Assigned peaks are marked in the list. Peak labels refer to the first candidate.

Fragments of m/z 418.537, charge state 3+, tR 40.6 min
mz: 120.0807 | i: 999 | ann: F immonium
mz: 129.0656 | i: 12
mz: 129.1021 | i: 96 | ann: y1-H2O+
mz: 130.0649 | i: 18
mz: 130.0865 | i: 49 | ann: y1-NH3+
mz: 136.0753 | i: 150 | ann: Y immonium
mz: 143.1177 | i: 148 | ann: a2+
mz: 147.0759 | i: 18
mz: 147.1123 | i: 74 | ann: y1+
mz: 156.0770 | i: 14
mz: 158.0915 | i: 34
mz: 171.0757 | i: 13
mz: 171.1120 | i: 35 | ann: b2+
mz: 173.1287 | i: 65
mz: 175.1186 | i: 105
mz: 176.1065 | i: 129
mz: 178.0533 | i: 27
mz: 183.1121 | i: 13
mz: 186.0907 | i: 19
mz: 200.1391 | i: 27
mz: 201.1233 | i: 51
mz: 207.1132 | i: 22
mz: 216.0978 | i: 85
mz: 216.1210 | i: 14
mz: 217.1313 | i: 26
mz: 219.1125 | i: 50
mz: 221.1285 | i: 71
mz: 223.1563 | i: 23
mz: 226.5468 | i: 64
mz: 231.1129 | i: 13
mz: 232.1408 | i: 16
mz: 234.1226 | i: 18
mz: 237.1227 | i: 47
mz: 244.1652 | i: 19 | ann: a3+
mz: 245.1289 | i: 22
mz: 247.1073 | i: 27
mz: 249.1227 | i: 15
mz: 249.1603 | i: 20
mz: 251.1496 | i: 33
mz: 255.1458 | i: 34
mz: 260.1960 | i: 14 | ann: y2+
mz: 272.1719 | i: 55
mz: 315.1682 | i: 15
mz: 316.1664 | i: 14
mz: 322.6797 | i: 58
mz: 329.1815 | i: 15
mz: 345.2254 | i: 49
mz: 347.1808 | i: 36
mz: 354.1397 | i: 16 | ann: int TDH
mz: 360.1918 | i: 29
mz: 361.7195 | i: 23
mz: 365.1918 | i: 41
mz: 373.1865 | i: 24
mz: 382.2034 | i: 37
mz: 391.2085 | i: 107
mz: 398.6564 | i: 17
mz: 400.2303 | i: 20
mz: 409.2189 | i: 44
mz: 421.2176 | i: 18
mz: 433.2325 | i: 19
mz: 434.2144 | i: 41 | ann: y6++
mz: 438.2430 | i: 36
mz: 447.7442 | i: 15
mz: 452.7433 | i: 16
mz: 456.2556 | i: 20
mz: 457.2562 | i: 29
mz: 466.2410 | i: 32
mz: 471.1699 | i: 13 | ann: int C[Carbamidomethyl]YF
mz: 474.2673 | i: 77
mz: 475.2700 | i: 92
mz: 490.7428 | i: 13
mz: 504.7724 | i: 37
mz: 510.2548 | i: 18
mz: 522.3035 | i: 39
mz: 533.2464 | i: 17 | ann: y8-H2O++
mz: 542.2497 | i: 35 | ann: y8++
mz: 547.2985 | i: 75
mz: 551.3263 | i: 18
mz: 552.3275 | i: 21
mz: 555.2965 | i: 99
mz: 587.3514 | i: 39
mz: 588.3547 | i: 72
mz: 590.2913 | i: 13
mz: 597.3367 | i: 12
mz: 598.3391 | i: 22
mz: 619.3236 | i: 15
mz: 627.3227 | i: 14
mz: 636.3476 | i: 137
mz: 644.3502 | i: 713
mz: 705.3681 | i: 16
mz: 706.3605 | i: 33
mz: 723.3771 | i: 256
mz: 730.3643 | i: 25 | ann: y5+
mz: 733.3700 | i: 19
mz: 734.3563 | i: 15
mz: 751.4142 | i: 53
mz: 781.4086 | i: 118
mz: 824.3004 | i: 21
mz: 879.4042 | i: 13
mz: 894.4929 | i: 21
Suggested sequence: AVTDHC[Carbamidomethyl]YFLK - 40%; something else - 60%

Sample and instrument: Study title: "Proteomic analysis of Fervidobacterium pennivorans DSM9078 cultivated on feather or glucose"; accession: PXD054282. Organism: Fervidobacterium pennivorans DSM 9078. Recorded for this sample: strain: DSM 9078; genome: CP003260. Protein cleavage by trypsin. Acquired on Orbitrap Exploris 480.